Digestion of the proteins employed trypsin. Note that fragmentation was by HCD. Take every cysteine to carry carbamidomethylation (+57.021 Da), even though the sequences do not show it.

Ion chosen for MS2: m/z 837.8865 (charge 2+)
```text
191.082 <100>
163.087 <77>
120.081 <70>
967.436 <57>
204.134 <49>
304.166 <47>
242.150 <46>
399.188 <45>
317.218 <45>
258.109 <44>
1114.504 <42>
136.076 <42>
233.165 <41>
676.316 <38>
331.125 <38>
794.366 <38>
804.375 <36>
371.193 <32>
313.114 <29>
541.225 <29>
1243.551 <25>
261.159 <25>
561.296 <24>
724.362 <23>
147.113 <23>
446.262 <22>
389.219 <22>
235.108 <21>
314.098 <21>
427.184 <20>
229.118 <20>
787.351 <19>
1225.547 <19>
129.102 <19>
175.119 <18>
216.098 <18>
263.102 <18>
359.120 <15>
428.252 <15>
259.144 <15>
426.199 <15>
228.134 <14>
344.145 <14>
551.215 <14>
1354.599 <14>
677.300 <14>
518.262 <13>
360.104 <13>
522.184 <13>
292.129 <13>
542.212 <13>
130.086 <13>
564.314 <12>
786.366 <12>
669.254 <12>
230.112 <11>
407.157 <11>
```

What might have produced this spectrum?
(carb)-FLQEFYQDDELGK (confidence 0.99)

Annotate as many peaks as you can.
191.082 (b1), 163.087 (a1), 120.081 (immonium F), 967.436 (y8), 204.134 (y2), 304.166 (b2), 242.150 (internal LQ), 317.218 (y3), 258.109 (internal QE), 136.076 (immonium Y), 676.316 (y6), 804.375 (y7), 371.193 (internal LQE), 1243.551 (y10), 147.113 (y1), 446.262 (y4), 787.351 (y7-NH3), 1225.547 (y10-H2O), 129.102 (y1-H2O), 359.120 (internal QDD), 428.252 (y4-H2O), 677.300 (y11-H2O 2+), 518.262 (internal LQEF), 360.104 (internal DDE), 522.184 (internal YQDD), 292.129 (internal YQ), 130.086 (y1-NH3), 786.366 (y7-H2O), 230.112 (internal QE-CO), 407.157 (internal YQD)

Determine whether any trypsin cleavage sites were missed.
No missed sites.

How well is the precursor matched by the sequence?
Calc. m/z 837.8859, error +0.7 ppm.